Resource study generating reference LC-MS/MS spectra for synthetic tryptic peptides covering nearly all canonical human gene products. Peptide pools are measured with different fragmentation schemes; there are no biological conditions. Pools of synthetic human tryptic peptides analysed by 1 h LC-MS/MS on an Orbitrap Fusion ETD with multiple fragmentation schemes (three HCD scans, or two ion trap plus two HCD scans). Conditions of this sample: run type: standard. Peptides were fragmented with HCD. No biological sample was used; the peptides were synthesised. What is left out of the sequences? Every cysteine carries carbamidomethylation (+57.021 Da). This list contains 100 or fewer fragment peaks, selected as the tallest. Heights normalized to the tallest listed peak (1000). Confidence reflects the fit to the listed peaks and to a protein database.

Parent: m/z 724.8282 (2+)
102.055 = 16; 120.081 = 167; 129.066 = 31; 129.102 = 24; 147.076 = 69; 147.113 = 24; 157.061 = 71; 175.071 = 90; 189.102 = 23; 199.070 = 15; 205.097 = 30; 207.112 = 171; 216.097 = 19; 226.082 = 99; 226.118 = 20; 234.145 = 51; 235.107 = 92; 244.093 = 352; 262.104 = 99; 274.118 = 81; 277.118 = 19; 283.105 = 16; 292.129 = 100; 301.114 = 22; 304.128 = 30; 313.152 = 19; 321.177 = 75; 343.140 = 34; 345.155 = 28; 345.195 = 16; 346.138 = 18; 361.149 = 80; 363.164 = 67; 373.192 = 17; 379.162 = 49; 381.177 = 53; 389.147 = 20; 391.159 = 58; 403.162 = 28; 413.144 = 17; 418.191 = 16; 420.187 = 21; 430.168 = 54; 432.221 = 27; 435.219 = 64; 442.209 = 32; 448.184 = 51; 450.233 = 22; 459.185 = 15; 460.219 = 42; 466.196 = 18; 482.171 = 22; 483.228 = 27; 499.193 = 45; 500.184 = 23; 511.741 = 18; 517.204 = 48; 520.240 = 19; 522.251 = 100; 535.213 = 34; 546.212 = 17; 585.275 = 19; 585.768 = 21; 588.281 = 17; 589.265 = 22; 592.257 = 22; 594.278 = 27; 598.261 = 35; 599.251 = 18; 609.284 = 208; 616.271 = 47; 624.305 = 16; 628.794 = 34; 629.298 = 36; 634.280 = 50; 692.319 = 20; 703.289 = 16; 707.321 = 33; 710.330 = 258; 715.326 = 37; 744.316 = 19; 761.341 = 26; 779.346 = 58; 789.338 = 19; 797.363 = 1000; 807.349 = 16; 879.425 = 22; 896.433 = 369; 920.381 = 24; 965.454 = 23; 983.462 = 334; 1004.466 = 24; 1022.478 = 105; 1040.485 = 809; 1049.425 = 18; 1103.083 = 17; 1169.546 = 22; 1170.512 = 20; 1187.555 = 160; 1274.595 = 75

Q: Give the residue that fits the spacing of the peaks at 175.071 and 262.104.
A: Here the gap is 87.033, a match for serine (S) with its residue mass of 87.032.

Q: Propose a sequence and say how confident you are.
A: SSSFGSVSTSSNSSK
ID confidence: 99%
Other contenders: none found

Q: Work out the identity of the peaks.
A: {"120.081": "Imm-F", "129.102": "y1-18", "147.076": "a2", "147.113": "y1", "157.061": "b2-18", "175.071": "b2", "205.097": "int. FG", "207.112": "int. SF-28", "234.145": "y2", "235.107": "int. SF", "244.093": "b3-18", "262.104": "b3", "274.118": "int. SFG-18", "292.129": "int. SFG", "321.177": "y3", "379.162": "int. SSFG", "391.159": "b4-18", "418.191": "y4-17", "435.219": "y4", "448.184": "b5-18", "466.196": "b5", "483.228": "y10-18(2+)", "511.741": "y11-18(2+)", "522.251": "y5", "535.213": "b6-18", "585.275": "y12-18(2+)", "585.768": "y12-17(2+)", "592.257": "y6-17", "594.278": "y12(2+)", "609.284": "y6", "628.794": "y13-18(2+)", "629.298": "y13-18(2+) M+1", "634.280": "b7-18", "692.319": "y7-18", "710.330": "y7", "779.346": "y8-18", "797.363": "y8", "896.433": "y9", "965.454": "y10-18", "983.462": "y10", "1022.478": "y11-18", "1040.485": "y11", "1169.546": "y12-18", "1187.555": "y12", "1274.595": "y13"}

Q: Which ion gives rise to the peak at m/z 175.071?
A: mz=175.071; ion=b2; description=the first 2 residues (SS), charge 1+